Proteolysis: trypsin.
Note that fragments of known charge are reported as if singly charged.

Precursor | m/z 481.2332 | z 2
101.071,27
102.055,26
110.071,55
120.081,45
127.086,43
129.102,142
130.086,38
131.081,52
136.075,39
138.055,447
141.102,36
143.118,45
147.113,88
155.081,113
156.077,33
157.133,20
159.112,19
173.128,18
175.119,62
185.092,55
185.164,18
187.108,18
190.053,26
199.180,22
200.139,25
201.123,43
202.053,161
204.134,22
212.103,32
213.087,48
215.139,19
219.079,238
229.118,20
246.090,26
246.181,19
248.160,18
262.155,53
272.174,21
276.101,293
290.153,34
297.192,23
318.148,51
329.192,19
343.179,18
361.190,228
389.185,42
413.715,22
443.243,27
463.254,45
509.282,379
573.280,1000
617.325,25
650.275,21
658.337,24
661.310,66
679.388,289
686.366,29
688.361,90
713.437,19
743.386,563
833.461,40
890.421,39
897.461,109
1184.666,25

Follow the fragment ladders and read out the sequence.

Precursor m/z 481.2332 at 2+ works out to 960.452 Da neutral mass.

The y ladder begins at 19.018 (water plus a proton) and is read from the C-terminus:
y1 175.119: +156.101 = R
y2 272.174: +97.055 = P
y3 329.192: +57.018 = G
y5 573.280: +244.088 = possibly D + E, or M(+15.99) + P (order not shown)
y6 686.366: +113.086 = L/I
y7 743.386: +57.020 = G
y8 890.421: +147.035 = M(+15.99)
Taking the last y ion from MH+ leaves 71.04 = A

In the b series, reading runs from the N-terminus and begins at a proton (1.007):
b2 219.079: +218.072 = possibly A + M(+15.99), or M + S (order not shown)
b3 276.101: +57.022 = G
b4 389.185: +113.084 = L/I

So far the sequence reads AM[Oxidation]GL<gap 244.088>GPR, with masses in place of the unread parts. Mass does not tell L from I, so L stands for either.

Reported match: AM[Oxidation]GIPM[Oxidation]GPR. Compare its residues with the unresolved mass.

PM[Oxidation] accounts for the 244.088 gap (calc. 244.088).
The whole peptide comes to 960.452 Da, against 960.452 measured.

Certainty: 99%
Ions assigned:
* 175.12 = y1
* 272.17 = y2
* 329.19 = y3
* 573.28 = y5
* 686.37 = y6
* 743.39 = y7
* 890.42 = y8
* 219.08 = b2
* 276.10 = b3
* 389.19 = b4
* 509.28 = y5-64
* 679.39 = y7-64
* 155.08 = b2-64
* 212.10 = b3-64
* 361.19 = a4
* 318.15 = internal M[Oxidation]GI